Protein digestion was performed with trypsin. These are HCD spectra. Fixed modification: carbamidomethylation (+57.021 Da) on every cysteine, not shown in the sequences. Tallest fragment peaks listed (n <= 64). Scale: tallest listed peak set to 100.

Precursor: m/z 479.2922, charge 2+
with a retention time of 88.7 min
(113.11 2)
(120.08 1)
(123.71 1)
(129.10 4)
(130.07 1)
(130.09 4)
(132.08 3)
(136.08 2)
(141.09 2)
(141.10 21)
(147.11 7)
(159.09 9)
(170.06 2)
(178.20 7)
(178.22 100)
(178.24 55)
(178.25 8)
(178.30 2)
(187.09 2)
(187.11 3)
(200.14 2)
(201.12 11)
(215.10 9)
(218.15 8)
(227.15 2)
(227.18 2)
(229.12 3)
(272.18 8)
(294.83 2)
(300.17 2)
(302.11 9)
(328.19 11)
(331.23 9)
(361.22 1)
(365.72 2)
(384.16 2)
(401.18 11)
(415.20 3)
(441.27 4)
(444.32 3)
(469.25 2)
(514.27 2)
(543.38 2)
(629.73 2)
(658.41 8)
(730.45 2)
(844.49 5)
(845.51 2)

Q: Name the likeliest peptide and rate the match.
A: IWDVILAK
Match confidence: confident, 99%
Close rivals: -

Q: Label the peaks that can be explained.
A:
147.11 y1
218.15 y2
331.23 y3
444.32 y4
543.38 y5
658.41 y6
844.49 y7
300.17 b2
415.20 b3
129.10 y1-H2O
130.09 y1-NH3
200.14 y2-H2O
201.12 y2-NH3
272.18 a2
328.19 internal-DVI
401.18 internal-WDV
441.27 internal-DVIL
159.09 imm(W)